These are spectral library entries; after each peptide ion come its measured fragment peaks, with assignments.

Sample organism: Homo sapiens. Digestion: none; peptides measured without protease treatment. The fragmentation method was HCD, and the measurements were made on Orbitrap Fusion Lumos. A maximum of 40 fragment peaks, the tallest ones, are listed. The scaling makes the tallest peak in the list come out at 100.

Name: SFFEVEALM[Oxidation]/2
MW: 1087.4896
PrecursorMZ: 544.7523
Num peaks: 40
120.081 95 immonium F
129.102 13
132.102 73
133.086 34
136.076 36
150.058 29
165.055 12
166.053 100 y1
182.081 25
203.139 43
207.113 79 a2
221.095 19
229.119 11
235.107 33 b2
276.134 15
277.118 23
279.137 42 y2
292.130 15
293.113 14
300.155 19 int(VEA)
336.256 15
350.173 15 y3
354.062 10
363.651 11
376.187 10 int(FEV)
421.163 20
479.217 10 y4
487.693 15
507.660 31
511.219 18 b4
623.176 16
640.263 26
739.330 19 b6
759.338 11
769.243 22
770.243 35
787.330 56
858.400 16
869.312 21
886.399 25
Probability correct: 0.99

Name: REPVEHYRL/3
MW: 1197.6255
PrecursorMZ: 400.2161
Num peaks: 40
110.071 70 immonium H
120.081 13
129.102 28
136.076 26 immonium Y
157.108 11
175.119 9
197.129 7 int(PV)
227.642 19
238.124 21
249.098 9
269.124 8 b2-NH3
286.151 100 b2
288.203 12 y2
294.666 40 y4(2+)
303.146 7
321.156 9
338.182 36
350.182 9 y5-H2O(2+)
355.667 7
356.518 9
362.521 42
374.691 10 b6(2+)
383.203 51 b3
394.212 8 prec-H2O(3+)
406.723 12
451.266 82 y3
454.277 48 a4
470.752 7
475.242 26
479.265 8
482.272 66 b4
583.320 35 a5
586.274 11 int(EHYR)
586.331 16
588.326 76 y4
604.284 17
611.315 65 b5
687.379 12
699.358 19 y5-H2O
717.368 47 y5
Probability correct: 0.99